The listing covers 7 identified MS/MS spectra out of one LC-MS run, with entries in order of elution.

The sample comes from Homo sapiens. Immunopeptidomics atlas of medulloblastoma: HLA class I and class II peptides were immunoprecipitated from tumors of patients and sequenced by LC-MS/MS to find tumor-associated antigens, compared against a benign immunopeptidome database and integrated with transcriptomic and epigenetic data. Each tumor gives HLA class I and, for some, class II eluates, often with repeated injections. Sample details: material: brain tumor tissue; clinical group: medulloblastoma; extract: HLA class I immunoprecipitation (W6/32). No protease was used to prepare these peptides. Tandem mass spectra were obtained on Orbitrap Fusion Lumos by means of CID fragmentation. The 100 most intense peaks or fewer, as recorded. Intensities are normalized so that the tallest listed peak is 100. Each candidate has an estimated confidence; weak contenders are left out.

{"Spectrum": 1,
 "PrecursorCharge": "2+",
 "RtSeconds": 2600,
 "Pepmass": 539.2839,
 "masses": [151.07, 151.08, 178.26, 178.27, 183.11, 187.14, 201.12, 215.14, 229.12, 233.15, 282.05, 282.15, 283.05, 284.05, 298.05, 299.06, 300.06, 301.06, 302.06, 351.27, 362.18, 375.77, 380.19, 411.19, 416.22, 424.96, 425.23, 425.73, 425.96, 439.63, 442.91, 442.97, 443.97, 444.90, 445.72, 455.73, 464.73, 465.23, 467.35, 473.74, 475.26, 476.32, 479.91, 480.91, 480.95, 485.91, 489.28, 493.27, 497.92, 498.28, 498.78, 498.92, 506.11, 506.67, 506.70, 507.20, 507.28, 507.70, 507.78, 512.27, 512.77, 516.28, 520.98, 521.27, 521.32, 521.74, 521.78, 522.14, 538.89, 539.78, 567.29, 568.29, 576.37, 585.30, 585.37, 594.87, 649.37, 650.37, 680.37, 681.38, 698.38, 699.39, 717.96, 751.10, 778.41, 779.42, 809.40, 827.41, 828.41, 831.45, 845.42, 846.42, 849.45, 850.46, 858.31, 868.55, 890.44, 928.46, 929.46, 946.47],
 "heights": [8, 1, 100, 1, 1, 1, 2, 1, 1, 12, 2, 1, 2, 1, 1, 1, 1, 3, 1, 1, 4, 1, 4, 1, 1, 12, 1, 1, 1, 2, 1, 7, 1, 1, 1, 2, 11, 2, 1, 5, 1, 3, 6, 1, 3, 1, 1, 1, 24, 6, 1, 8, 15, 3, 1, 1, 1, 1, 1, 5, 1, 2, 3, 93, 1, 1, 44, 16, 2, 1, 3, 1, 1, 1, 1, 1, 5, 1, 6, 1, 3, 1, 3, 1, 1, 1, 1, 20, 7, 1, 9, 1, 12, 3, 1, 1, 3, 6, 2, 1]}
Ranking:
- EVAERLM[Oxidation]TI - 99%
Chemical formula: C45H80N12O16S
Theoretical neutral mass: 1076.5536 Da
Share of listed intensity explained: 25%
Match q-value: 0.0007
Protein's organism: Homo sapiens
Residues whose order the peaks leave open: E1-V2
Peak identities:
- 201.12: a2
- 215.14: y2-H2O
- 229.12: b2
- 233.15: y2
- 282.15: b3-H2O
- 362.18: y3-H2O
- 380.19: y3
- 411.19: b4-H2O
- 416.22: y7-H2O(2+)
- 425.23: y7(2+)
- 425.73: y7(2+) 13C
- 464.73: b8-H2O(2+)
- 465.23: b8-H2O(2+) 13C
- 473.74: b8(2+)
- 475.26: y4-H2O
- 493.27: y4
- 567.29: b5-H2O
- 568.29: b5-H2O 13C
- 585.30: b5
- 585.37: y5-CH4SO
- 649.37: y5
- 650.37: y5 13C
- 680.37: b6-H2O
- 681.38: b6-H2O 13C
- 698.38: b6
- 699.39: b6 13C
- 778.41: y6
- 779.42: y6 13C
- 827.41: b7-H2O
- 828.41: b7-H2O 13C
- 831.45: y7-H2O
- 845.42: b7
- 846.42: b7 13C
- 849.45: y7
- 850.46: y7 13C
- 928.46: b8-H2O
- 929.46: b8-H2O 13C
- 946.47: b8

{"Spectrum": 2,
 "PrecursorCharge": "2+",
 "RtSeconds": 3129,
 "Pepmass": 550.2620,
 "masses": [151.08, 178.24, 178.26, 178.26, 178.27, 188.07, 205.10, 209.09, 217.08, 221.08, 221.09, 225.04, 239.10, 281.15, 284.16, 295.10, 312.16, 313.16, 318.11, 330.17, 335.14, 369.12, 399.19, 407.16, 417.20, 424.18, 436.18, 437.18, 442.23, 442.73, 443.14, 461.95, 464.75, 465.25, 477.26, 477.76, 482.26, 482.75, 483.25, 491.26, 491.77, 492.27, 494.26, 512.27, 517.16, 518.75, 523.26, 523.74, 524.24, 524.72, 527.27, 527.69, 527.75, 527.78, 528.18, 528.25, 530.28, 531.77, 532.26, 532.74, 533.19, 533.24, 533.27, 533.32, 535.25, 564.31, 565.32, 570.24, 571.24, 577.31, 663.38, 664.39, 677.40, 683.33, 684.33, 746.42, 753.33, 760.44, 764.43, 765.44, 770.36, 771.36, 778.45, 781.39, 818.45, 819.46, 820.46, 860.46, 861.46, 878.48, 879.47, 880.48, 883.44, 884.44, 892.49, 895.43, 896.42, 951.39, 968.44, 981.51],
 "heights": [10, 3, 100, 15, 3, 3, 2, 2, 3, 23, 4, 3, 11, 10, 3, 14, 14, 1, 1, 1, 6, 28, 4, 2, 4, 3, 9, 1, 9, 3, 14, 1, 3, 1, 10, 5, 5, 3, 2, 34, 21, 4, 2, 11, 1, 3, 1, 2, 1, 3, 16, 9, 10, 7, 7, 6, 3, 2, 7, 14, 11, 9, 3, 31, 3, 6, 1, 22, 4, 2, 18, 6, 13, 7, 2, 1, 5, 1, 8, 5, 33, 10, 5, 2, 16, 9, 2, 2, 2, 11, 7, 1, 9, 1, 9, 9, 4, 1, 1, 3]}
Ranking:
- DTISINHNW - 99%
Chemical formula: C48H70N14O16
Theoretical neutral mass: 1098.5094 Da
Share of listed intensity explained: 20%
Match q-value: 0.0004
Protein's organism: Homo sapiens
Residues whose order the peaks leave open: D1-T2, N6-H7
Peak identities:
- 205.10: y1
- 217.08: b2
- 312.16: b3-H2O
- 313.16: b3-H2O 13C
- 330.17: b3
- 399.19: b4-H2O
- 417.20: b4
- 442.23: y7(2+)
- 442.73: y7(2+) 13C
- 512.27: b5-H2O
- 530.28: b5
- 570.24: y4
- 571.24: y4 13C
- 683.33: y5
- 684.33: y5 13C
- 753.33: y6-NH3
- 770.36: y6
- 771.36: y6 13C
- 781.39: b7
- 883.44: y7
- 884.44: y7 13C
- 895.43: b8

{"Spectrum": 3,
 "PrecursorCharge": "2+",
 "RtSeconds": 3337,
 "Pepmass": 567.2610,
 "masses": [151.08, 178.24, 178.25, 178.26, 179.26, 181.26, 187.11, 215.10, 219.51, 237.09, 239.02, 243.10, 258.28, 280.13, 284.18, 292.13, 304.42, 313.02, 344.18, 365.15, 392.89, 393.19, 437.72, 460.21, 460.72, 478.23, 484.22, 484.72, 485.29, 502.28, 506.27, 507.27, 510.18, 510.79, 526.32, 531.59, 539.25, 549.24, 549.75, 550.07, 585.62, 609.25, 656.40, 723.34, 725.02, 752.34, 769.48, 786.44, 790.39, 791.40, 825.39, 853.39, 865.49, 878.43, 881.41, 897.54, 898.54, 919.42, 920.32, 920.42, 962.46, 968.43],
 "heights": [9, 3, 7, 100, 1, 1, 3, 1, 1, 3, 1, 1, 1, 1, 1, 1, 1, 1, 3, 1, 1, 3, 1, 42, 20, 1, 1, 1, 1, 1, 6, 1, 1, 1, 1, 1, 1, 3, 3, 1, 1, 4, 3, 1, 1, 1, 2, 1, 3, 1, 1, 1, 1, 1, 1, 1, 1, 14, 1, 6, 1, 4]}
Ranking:
- DVPDKYYSF - 90%
Chemical formula: C54H72N10O17
Theoretical neutral mass: 1132.5077 Da
Share of listed intensity explained: 33%
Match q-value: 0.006
Protein's organism: Homo sapiens
Residues whose order the peaks leave open: D1-V2, P3-Y7
Peak identities:
- 187.11: a2
- 215.10: b2
- 460.21: y7(2+)
- 460.72: y7(2+) 13C
- 484.72: b8(2+)
- 881.41: b7
- 919.42: y7
- 920.42: y7 13C
- 968.43: b8

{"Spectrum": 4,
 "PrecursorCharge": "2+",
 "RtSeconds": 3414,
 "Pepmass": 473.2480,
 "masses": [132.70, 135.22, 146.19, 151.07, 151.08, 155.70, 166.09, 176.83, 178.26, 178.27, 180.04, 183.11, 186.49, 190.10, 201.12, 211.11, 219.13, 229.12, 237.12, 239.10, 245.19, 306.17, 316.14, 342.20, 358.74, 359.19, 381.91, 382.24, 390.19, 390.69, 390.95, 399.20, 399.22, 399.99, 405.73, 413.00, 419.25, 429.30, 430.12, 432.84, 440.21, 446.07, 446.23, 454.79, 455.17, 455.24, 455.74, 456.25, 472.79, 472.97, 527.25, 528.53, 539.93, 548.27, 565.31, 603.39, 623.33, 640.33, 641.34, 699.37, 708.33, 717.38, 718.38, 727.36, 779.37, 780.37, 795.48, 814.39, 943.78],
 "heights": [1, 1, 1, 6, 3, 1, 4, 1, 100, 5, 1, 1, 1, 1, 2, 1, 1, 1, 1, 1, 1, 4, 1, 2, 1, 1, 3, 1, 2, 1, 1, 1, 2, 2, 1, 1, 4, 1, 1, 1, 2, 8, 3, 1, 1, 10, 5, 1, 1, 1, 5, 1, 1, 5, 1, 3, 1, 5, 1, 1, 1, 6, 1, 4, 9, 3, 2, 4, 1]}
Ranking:
- EVPGGSLSSL - 99%
Chemical formula: C40H68N10O16
Theoretical neutral mass: 944.4815 Da
Share of listed intensity explained: 17%
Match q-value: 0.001
Protein's organism: Homo sapiens
Residues whose order the peaks leave open: E1-V2, P3-G5
Peak identities:
- 201.12: a2
- 211.11: b2-H2O
- 219.13: y2
- 229.12: b2
- 306.17: y3
- 419.25: y4
- 440.21: b5
- 527.25: b6
- 640.33: b7
- 641.34: b7 13C
- 699.37: y8-H2O
- 717.38: y8
- 718.38: y8 13C
- 727.36: b8
- 814.39: b9

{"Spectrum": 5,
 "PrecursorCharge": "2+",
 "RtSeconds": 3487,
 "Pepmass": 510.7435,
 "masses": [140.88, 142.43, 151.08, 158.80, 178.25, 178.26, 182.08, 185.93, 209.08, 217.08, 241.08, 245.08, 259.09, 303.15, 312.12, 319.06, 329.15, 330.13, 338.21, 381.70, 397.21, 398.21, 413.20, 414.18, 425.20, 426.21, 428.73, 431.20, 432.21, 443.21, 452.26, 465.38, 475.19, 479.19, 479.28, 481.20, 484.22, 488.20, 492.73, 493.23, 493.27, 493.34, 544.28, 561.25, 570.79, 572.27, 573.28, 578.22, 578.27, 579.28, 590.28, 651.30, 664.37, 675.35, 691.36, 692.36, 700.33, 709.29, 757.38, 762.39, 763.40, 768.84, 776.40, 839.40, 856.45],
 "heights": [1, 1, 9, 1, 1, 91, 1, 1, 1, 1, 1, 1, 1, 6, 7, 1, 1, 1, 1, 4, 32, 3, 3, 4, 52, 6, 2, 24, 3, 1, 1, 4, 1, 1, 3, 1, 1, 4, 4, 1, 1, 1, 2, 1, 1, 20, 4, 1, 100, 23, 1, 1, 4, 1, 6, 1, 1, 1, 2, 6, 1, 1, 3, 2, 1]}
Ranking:
- EEALFQHF - 99%
Chemical formula: C48H65N11O14
Theoretical neutral mass: 1019.4712 Da
Share of listed intensity explained: 59%
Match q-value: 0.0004
Protein's organism: Homo sapiens
Residues whose order the peaks leave open: H7-F8
Peak identities:
- 241.08: b2-H2O
- 259.09: b2
- 303.15: y2
- 312.12: b3-H2O
- 330.13: b3
- 381.70: y6(2+)
- 413.20: y3-H2O
- 414.18: y3-NH3
- 425.20: b4-H2O
- 426.21: b4-H2O 13C
- 431.20: y3
- 432.21: y3 13C
- 443.21: b4
- 561.25: y4-NH3
- 572.27: b5-H2O
- 573.28: b5-H2O 13C
- 578.27: y4
- 579.28: y4 13C
- 590.28: b5
- 691.36: y5
- 692.36: y5 13C
- 700.33: b6-H2O
- 762.39: y6
- 763.40: y6 13C

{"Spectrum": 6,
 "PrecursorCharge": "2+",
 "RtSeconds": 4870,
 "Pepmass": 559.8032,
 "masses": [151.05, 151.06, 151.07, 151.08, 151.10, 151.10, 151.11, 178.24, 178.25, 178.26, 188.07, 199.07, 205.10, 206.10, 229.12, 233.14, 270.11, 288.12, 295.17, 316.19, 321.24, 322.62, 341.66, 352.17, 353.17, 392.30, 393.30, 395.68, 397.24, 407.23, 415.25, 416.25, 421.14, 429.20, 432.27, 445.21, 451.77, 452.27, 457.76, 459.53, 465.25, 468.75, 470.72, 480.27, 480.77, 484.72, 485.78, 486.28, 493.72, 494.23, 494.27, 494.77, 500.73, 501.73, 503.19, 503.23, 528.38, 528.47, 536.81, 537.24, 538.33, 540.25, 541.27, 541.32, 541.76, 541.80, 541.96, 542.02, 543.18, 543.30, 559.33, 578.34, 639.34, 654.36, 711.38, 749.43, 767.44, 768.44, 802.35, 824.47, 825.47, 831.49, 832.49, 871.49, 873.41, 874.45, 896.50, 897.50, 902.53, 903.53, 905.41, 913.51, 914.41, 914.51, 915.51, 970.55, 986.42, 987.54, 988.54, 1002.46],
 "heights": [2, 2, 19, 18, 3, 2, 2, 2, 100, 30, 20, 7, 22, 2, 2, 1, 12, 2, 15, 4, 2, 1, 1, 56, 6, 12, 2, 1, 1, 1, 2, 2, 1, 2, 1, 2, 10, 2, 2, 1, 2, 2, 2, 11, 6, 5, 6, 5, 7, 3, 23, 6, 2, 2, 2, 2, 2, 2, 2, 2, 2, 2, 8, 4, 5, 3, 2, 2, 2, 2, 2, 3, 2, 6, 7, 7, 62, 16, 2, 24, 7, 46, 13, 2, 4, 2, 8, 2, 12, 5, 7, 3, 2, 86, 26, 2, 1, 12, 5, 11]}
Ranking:
- DTAPRILFW - 99%
Chemical formula: C54H79N13O13
Theoretical neutral mass: 1117.5920 Da
Share of listed intensity explained: 47%
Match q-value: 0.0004
Protein's organism: Homo sapiens
Residues whose order the peaks leave open: D1-T2, P4-I6
Peak identities:
- 199.07: b2-H2O
- 205.10: y1
- 206.10: y1 13C
- 270.11: b3-H2O
- 288.12: b3
- 352.17: y2
- 353.17: y2 13C
- 416.25: y6(2+)
- 451.77: y7(2+)
- 452.27: y7(2+) 13C
- 457.76: b8(2+)
- 465.25: y3
- 654.36: b6
- 749.43: b7-H2O
- 767.44: b7
- 768.44: b7 13C
- 831.49: y6
- 832.49: y6 13C
- 896.50: b8-H2O
- 897.50: b8-H2O 13C
- 902.53: y7
- 903.53: y7 13C
- 914.51: b8
- 915.51: b8 13C

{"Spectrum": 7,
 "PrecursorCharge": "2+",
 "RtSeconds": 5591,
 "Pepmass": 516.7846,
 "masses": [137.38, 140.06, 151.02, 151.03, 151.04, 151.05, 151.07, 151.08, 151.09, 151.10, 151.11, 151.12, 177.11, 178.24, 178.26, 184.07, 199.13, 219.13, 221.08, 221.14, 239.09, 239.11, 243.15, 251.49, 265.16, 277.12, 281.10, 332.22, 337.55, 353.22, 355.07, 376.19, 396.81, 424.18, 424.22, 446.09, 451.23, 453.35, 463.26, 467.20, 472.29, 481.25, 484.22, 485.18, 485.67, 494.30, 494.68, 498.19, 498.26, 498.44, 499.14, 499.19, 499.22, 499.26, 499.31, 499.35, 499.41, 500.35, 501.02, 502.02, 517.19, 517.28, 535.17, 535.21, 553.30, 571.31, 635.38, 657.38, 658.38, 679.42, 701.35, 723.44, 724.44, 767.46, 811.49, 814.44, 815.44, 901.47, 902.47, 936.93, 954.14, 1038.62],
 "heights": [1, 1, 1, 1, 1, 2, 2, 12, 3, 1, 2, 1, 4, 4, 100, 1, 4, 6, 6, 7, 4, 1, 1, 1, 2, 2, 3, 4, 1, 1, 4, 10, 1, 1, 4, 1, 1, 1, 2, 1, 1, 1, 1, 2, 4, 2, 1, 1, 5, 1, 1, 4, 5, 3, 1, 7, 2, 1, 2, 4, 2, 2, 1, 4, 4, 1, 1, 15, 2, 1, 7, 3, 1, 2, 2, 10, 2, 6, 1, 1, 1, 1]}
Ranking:
- FEVPLDISL - 99%
Chemical formula: C49H77N9O15
Theoretical neutral mass: 1031.5539 Da
Share of listed intensity explained: 20%
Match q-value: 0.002
Protein's organism: Homo sapiens
Residues whose order the peaks leave open: F1-E2, P4-D6
Peak identities:
- 219.13: y2
- 277.12: b2
- 332.22: y3
- 376.19: b3
- 657.38: y6
- 658.38: y6 13C
- 701.35: b6
- 814.44: b7
- 815.44: b7 13C
- 901.47: b8
- 902.47: b8 13C